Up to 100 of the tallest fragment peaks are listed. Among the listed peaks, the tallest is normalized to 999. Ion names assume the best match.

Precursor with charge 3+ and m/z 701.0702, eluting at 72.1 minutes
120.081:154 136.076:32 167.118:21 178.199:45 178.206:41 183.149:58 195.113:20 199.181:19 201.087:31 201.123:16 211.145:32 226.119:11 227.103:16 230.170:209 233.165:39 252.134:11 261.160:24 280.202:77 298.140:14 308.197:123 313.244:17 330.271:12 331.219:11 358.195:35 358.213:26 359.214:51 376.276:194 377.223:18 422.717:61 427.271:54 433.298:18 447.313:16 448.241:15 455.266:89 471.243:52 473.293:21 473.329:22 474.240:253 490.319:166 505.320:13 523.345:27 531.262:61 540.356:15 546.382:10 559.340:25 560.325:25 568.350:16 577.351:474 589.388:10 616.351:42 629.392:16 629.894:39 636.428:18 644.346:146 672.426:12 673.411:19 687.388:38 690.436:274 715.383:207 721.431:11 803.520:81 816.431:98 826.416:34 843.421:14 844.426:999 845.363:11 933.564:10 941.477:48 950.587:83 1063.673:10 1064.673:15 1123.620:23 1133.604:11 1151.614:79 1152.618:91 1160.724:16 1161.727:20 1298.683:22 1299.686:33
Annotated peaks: y1 at 376.28 | y2 at 490.32 | y3 at 577.35 | y4 at 690.44 | y5 at 803.52 | y6 at 950.59 | y7 at 1063.67 | y8 at 1160.72 | y9²⁺ at 629.39 | b1 at 359.21 | b2 at 474.24 | b3 at 531.26 | b4 at 644.35 | b5 at 715.38 | b6 at 844.43 | b7 at 941.48 | b9 at 1151.61 | b10 at 1298.68 | y2-NH3 at 473.29 | y3-H2O at 559.34 | y3-NH3 at 560.33 | y4-H2O at 672.43 | y4-NH3 at 673.41 | y6-NH3 at 933.56 | b6-H2O at 826.42 | b9-H2O at 1133.60 | a1 at 331.22 | a4 at 616.35 | a5 at 687.39 | a6 at 816.43 | a9 at 1123.62 | int. PP-CO at 167.12 | int. PI-CO at 183.15 | int. PP at 195.11 | int. AE at 201.09 | int. LS at 201.12 | int. PI at 211.15 | int. EP at 227.10 | int. IF-CO at 233.17 | int. IF at 261.16 | int. AEP at 298.14 | int. PPI at 308.20 | int. PIF at 358.21 | int. PPIF at 455.27 | int. PPIFL at 568.35 | immonium F at 120.08 | whole tag at 230.17 | b9 13C at 1152.62 | y8 13C at 1161.73 | b10 13C at 1299.69
Proposed peptide: [+229.1629]-EN[+0.9840]GIAEPPIFLLSNK[+229.1629]
Reliability: leaning, 65%
Lower-ranked matches: [+229.1629]-EN[+0.9840]GIAEPPIFLISNK[+229.1629] - doubtful, 30%
I/L variants: identical fragment masses.
Neutral mass: 2100.189 Da

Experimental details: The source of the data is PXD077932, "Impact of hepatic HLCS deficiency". The specimen is from Mus musculus. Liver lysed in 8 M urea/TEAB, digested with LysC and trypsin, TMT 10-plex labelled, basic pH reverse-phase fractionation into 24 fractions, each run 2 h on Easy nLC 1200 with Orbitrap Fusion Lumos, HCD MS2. Experimental condition: run type: fraction series; material: liver; genotype: Hlcs floxed; time: 24 h fasted; tmt mix: eGFP-injected control and iCre-injected Hlcs liver knockout; fraction: 5. For digestion, trypsin was used. The instrument was Orbitrap Fusion Lumos, and the fragmentation method was HCD.